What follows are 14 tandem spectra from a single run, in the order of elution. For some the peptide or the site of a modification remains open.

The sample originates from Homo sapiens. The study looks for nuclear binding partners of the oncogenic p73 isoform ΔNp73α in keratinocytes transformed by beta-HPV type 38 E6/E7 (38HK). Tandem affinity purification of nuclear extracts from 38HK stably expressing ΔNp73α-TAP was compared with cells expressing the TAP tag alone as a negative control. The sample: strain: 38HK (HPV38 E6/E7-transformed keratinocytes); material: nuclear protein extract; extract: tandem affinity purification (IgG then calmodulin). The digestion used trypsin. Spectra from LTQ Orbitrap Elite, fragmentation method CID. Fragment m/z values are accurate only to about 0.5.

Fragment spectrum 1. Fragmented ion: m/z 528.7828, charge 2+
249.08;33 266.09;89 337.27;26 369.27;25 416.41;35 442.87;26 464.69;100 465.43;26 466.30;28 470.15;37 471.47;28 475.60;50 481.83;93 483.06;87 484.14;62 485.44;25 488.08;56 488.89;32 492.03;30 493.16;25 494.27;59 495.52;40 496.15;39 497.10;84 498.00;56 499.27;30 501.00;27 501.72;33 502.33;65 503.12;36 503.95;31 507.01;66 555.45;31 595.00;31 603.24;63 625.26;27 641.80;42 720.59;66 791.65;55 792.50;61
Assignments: 266.09 b2; 720.59 y6; 502.33 y4; 791.65 y7; 466.30 b4-H2O; 337.27 b3; 485.44 y4-NH3
Candidate sequences:
1) [Carbamidomethyl]-AHAFAVQQK: 40%
2) AH[Carbamidomethyl]AFAVQQK: 25%
The fragments leave the site open.
Measured neutral mass: 1055.551 Da

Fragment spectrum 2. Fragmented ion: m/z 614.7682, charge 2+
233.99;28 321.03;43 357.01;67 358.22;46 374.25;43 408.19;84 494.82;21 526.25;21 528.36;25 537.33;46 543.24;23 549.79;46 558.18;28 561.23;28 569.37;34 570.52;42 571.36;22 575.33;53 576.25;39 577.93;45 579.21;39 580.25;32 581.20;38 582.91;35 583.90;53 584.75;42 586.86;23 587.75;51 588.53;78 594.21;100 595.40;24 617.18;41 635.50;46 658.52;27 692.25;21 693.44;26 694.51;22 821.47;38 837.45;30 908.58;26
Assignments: 594.21 y6; 408.19 y4; 635.50 b7; 549.79 y12++; 537.33 y5; 374.25 b4-H2O; 321.03 y3; 821.47 b9; 837.45 y9; 233.99 y2; 693.44 y7; 908.58 b10; 595.40 y6 iso1; 692.25 b8
Candidate sequences:
1) [Carbamyl]-SSSSGSVGESSSK: 90%
Molecular formula: C45H77N15O25
Monoisotopic mass: 1227.5215 Da
Error: +0.3 ppm
Cleavages seen: 8 of 12
Measured neutral mass: 1227.522 Da

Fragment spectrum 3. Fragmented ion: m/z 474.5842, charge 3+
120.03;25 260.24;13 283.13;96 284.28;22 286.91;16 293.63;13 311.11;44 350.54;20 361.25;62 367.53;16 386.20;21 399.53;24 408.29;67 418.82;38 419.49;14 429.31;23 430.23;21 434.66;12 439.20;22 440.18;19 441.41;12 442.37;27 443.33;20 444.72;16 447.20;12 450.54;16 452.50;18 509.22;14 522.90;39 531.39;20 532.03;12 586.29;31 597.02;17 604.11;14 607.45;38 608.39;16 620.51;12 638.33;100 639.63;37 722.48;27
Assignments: 638.33 b11++; 408.29 b7++; 361.25 y3; 418.82 y7++; 607.45 y5; 586.29 b5; 722.48 y6; 120.03 imm(F); 439.20 b4-H2O; 386.20 b3; 531.39 b9++; 350.54 b6++; 608.39 y5 iso1; 293.63 b5++; 260.24 y2
Candidate sequences:
1) [Carbamidomethyl]-RTAAENDFVTLK: 50%
2) RTNAENEFVTIK: 5%
The evidence is split between these peptides.
Measured neutral mass: 1420.731 Da

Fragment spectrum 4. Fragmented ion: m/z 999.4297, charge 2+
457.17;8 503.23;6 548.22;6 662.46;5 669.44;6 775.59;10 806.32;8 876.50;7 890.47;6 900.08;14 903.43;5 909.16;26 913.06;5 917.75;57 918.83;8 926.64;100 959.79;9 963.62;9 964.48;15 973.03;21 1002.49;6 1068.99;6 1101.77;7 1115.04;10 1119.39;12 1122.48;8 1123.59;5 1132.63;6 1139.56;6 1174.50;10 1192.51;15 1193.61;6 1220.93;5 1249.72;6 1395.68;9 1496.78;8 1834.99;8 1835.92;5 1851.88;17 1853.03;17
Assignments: 1851.88 b19; 1853.03 b19 iso1; 1192.51 b12; 1174.50 b12-H2O; 775.59 b8; 1395.68 y14; 963.62 a10; 1122.48 y11; 1834.99 b19-NH3; 806.32 y8; 1496.78 y15; 876.50 b9; 1249.72 b13; 1193.61 b12 iso1; 548.22 y5; 1835.92 b19-NH3 iso1; 903.43 y9-NH3; 1123.59 y11 iso1; 662.46 y6
Candidate sequences:
1) ALTSETN[Deamidated]GTDSNGSNSSNIQ: 75%
Measured neutral mass: 1996.845 Da

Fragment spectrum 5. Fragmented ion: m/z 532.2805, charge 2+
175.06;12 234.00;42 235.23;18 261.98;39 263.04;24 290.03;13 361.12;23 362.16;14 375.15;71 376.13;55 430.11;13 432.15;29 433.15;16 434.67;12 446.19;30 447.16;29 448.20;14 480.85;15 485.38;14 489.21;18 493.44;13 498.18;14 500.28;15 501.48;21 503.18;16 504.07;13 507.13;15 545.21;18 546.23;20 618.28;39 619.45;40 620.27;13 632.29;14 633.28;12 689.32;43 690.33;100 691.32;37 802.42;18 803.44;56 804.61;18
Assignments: 375.15 b3; 689.32 y7; 234.00 a2; 618.28 y6; 261.98 b2; 446.19 b4; 432.15 y4; 361.12 y3; 545.21 b5; 802.42 y8; 632.29 b6; 290.03 y2; 175.06 y1
Candidate sequences:
1) NFIAVSAAN[Deamidated]R: 98%
Molecular formula: C46H74N14O15
Monoisotopic mass: 1062.5458 Da
Error: +0.6 ppm
Cleavages seen: 8 of 9
Measured neutral mass: 1062.546 Da

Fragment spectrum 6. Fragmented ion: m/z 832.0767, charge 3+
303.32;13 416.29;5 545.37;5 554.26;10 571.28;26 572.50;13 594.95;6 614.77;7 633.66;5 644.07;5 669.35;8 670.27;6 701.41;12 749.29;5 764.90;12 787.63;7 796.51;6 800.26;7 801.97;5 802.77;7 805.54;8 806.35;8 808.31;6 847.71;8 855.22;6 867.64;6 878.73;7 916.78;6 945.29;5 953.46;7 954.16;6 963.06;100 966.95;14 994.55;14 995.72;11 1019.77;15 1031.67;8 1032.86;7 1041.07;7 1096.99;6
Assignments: 571.28 b5; 303.32 y2; 764.90 y13++; 554.26 b5-NH3; 878.73 y15++; 787.63 y6; 867.64 b8; 916.78 y7; 416.29 y3; 545.37 y4
Candidate sequences:
1) QNSQLPAQVQN[Deamidated]GPSQEELEIQR: 80%
Measured neutral mass: 2493.208 Da

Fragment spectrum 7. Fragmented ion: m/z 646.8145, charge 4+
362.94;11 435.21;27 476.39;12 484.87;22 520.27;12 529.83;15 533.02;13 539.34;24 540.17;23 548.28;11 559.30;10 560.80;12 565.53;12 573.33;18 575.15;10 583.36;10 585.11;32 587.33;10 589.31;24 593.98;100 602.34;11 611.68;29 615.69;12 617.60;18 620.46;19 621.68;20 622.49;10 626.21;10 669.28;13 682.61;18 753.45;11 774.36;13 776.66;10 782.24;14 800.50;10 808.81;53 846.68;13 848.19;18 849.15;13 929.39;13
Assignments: 808.81 y14++; 484.87 b8++
Candidate sequences:
1) QHIVNDM[Oxidation]NPGNLHLFINAYN[Deamidated]SR: 15%
2) QHIVNDM[Oxidation]NPGN[Deamidated]LHLFINAYNSR: 15%
3) QHIVNDM[Oxidation]NPGNLHLFIN[Deamidated]AYNSR: 5%
The fragments leave the site open.
Measured neutral mass: 2583.229 Da

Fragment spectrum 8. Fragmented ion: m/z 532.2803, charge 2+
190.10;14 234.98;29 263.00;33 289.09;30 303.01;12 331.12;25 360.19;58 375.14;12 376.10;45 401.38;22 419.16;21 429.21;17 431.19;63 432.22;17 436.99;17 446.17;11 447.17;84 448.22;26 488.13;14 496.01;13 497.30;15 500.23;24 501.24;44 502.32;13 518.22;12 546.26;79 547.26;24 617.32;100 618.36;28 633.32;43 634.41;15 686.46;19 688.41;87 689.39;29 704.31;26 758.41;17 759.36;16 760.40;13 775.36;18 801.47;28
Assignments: 617.32 y6; 688.41 y7; 447.17 b4; 546.26 b5; 431.19 y4; 360.19 y3; 376.10 b3; 501.24 y5-NH3; 633.32 b6; 263.00 b2; 289.09 y2; 689.39 y7 iso1; 234.98 a2; 618.36 y6 iso1; 801.47 y8; 448.22 b4 iso1; 704.31 b7; 500.23 y5-H2O; 547.26 b5 iso1; 401.38 y8++; 419.16 a4; 775.36 b8; 429.21 b4-H2O; 432.22 y4 iso1; 758.41 b8-NH3; 634.41 b6 iso1; 502.32 y5-NH3 iso1; 518.22 y5
Candidate sequences:
1) N[Deamidated]FIAVSAANR: 99%
Molecular formula: C46H74N14O15
Monoisotopic mass: 1062.5458 Da
Error: +0.2 ppm
Cleavages seen: 7 of 9
Measured neutral mass: 1062.546 Da

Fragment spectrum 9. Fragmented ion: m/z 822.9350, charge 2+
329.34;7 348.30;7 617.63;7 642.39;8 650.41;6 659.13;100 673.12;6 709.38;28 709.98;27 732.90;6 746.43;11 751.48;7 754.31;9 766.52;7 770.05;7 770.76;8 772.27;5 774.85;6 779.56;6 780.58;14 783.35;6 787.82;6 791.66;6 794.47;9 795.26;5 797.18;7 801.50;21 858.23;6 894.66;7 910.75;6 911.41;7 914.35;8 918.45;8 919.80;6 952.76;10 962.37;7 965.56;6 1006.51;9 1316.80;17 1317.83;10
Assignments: 659.13 y14++; 709.38 y15++; 801.50 y9; 1316.80 y14; 1317.83 y14 iso1; 617.63 y7; 348.30 y4; 329.34 b3
Candidate sequences:
1) [Carbamidomethyl]-GLTPTGM[Oxidation]LPSGVLSGGK: 35%
Measured neutral mass: 1643.855 Da

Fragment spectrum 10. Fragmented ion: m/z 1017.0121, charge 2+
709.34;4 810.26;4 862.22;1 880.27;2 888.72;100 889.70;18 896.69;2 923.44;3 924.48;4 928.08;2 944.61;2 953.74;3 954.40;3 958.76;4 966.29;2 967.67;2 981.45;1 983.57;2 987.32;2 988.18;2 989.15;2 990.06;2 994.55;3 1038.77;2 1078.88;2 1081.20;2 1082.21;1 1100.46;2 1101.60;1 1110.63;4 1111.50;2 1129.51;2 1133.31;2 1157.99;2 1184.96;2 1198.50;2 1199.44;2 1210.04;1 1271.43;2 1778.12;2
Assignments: 888.72 y16++; 810.26 y7; 1110.63 b10; 709.34 y6; 923.44 y8; 994.55 b9-NH3; 880.27 b8-H2O; 1111.50 b10 iso1
Candidate sequences:
1) [Carbamidomethyl]-SLPGQNEDLVLTGYQVDK: 40%
Measured neutral mass: 2032.010 Da

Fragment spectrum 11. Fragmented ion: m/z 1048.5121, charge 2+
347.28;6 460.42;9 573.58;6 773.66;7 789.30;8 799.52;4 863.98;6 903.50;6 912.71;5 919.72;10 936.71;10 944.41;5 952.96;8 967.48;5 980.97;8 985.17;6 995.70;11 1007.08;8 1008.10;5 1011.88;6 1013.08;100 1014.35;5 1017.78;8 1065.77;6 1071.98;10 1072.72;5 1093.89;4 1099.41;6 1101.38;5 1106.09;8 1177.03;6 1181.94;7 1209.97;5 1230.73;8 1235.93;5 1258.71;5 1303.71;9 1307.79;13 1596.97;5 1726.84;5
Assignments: 1307.79 y11; 936.71 y8; 919.72 y8-NH3; 460.42 y4; 789.30 b6; 773.66 y7; 573.58 y5; 347.28 y3; 1065.77 y9; 903.50 b7; 1596.97 y13
Candidate sequences:
1) QEIEC[Carbamidomethyl]Q[Deamidated]NQEYSLLLSIK: 60%
2) Q[Deamidated]EIEC[Carbamidomethyl]QNQEYSLLLSIK: 35%
The fragments leave the site open.
Measured neutral mass: 2095.010 Da

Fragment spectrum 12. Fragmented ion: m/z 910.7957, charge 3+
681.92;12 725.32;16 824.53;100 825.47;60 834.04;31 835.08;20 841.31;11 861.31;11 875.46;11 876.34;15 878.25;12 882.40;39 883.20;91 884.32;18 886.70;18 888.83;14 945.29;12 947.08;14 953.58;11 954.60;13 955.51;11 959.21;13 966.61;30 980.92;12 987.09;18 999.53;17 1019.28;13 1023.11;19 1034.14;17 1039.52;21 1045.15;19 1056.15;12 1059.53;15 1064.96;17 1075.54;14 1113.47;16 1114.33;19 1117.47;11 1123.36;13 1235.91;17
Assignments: none
Candidate sequences: not identified
Measured neutral mass: 2729.365 Da

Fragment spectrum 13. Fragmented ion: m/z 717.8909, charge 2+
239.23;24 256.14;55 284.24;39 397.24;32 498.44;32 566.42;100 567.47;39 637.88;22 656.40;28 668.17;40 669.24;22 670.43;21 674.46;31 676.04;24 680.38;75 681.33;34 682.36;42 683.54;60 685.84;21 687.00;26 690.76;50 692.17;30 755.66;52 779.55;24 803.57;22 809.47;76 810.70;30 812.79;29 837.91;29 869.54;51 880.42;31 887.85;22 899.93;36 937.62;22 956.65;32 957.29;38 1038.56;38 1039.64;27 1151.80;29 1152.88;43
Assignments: 566.42 y4; 809.47 y6; 680.38 y5; 256.14 a2; 869.54 b7; 567.47 y4 iso1; 284.24 b2; 1038.56 y8; 681.33 y5 iso1; 498.44 b4; 397.24 b3; 1151.80 y9; 1039.64 y8 iso1; 937.62 y7
Candidate sequences:
1) [Carbamidomethyl]-ILLTQENPFFR: 70%
Measured neutral mass: 1433.767 Da

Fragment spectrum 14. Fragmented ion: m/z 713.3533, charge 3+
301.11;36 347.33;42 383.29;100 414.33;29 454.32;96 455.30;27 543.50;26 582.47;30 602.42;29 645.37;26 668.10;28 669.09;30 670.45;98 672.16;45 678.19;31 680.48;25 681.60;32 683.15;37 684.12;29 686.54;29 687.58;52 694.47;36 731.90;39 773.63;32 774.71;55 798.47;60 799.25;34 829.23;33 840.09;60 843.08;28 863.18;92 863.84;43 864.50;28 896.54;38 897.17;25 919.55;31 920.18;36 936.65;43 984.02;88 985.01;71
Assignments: 863.18 y14++; 984.02 y16++; 840.09 b13++; 798.47 y13++; 936.65 y8; 347.33 y3; 896.54 b14++; 683.15 b10++; 301.11 b2; 773.63 y7; 919.55 y15++; 686.54 y6; 414.33 b3; 645.37 y11-H2O++; 543.50 b4
Candidate sequences:
1) [Carbamyl]-QEIEC[Carbamidomethyl]QNQEYSLLLSIK: 85%
Molecular formula: C91H148N24O33S
Monoisotopic mass: 2137.0361 Da
Error: +0.9 ppm
Cleavages seen: 9 of 16
Measured neutral mass: 2137.038 Da